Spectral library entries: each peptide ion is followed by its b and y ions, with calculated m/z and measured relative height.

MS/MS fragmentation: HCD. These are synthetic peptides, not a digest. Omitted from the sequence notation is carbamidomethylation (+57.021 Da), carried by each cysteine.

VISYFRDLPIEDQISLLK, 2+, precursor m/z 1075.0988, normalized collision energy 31
[147.11,36%] = y(1)
[213.16,25%] = b(2)
[260.20,58%] = y(2)
[300.19,8%] = b(3)
[373.28,27%] = y(3)
[460.31,62%] = y(4)
[463.26,2%] = b(4)
[546.30,8%] = b(9)^2
[573.40,11%] = y(5)
[602.84,3%] = b(10)^2
[667.36,11%] = b(11)^2
[701.46,26%] = y(6)
[724.87,14%] = b(12)^2
[766.42,11%] = b(6)
[788.90,39%] = b(13)^2
[816.48,16%] = y(7)
[845.45,18%] = b(14)^2
[881.45,33%] = b(7)
[888.96,17%] = b(15)^2
[925.51,4%] = y(15)^2
[945.50,13%] = b(16)^2
[945.53,13%] = y(8)
[969.02,11%] = y(16)^2
[994.54,100%] = b(8)
[1002.05,2%] = b(17)^2
[1025.56,5%] = y(17)^2
[1058.61,2%] = y(9)
[1091.59,4%] = b(9)
[1155.66,28%] = y(10)
[1204.67,42%] = b(10)
[1268.75,10%] = y(11)
[1333.72,33%] = b(11)
[1383.77,6%] = y(12)
[1448.74,61%] = b(12)
[1539.87,3%] = y(13)
[1576.80,32%] = b(13)
[1689.88,19%] = b(14)
[1776.92,10%] = b(15)
[1890.00,15%] = b(16)

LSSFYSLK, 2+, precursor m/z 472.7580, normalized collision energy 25
[147.11,3%] = y(1)
[201.12,33%] = b(2)
[260.20,2%] = y(2)
[288.16,1%] = b(3)
[329.18,1%] = y(5)^2
[347.23,7%] = y(3)
[372.70,2%] = y(6)^2
[416.22,1%] = y(7)^2
[510.29,15%] = y(4)
[598.29,1%] = b(5)
[657.36,14%] = y(5)
[685.32,1%] = b(6)
[744.39,100%] = y(6)
[831.42,92%] = y(7)

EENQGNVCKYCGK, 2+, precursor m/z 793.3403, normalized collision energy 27
[147.11,11%] = y(1)
[204.13,40%] = y(2)
[259.09,15%] = b(2)
[364.16,51%] = y(3)
[373.14,4%] = b(3)
[501.19,9%] = b(4)
[527.23,46%] = y(4)
[607.28,20%] = y(10)^2
[655.32,23%] = y(5)
[664.30,100%] = y(11)^2
[672.26,5%] = b(6)
[728.82,17%] = y(12)^2
[771.33,12%] = b(7)
[815.35,55%] = y(6)
[914.42,23%] = y(7)
[1028.47,27%] = y(8)
[1059.45,4%] = b(9)
[1085.49,80%] = y(9)
[1213.55,9%] = y(10)
[1222.52,13%] = b(10)
[1327.59,9%] = y(11)
[1382.55,20%] = b(11)
[1439.57,5%] = b(12)

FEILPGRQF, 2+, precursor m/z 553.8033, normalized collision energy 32
[166.09,1%] = y(1)
[277.12,75%] = b(2)
[302.66,10%] = y(5)^2
[359.21,1%] = y(6)^2
[390.20,22%] = b(3)
[407.23,1%] = b(7)^2
[450.25,1%] = y(3)
[503.29,1%] = b(4)
[507.27,3%] = y(4)
[604.32,100%] = y(5)
[717.40,26%] = y(6)
[813.46,1%] = b(7)
[830.49,25%] = y(7)
[941.52,1%] = b(8)
[959.53,3%] = y(8)

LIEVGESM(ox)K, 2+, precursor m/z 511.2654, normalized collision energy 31
[147.11,16%] = y(1)
[227.18,54%] = b(2)
[284.13,2%] = y(5)^2
[294.15,4%] = y(2)
[356.22,18%] = b(3)
[381.18,14%] = y(3)
[454.72,3%] = y(8)^2
[567.24,40%] = y(5)
[666.31,35%] = y(6)
[795.36,100%] = y(7)
[908.44,11%] = y(8)

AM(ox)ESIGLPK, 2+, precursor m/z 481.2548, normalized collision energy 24
[147.11,3%] = y(1)
[219.08,31%] = b(2)
[244.17,58%] = y(2)
[348.12,11%] = b(3)
[357.25,3%] = y(3)
[414.27,14%] = y(4)
[435.15,4%] = b(4)
[445.74,31%] = y(8)^2
[527.36,8%] = y(5)
[548.24,2%] = b(5)
[605.26,4%] = b(6)
[614.39,29%] = y(6)
[718.34,10%] = b(7)
[743.43,100%] = y(7)
[815.40,1%] = b(8)
[890.47,3%] = y(8)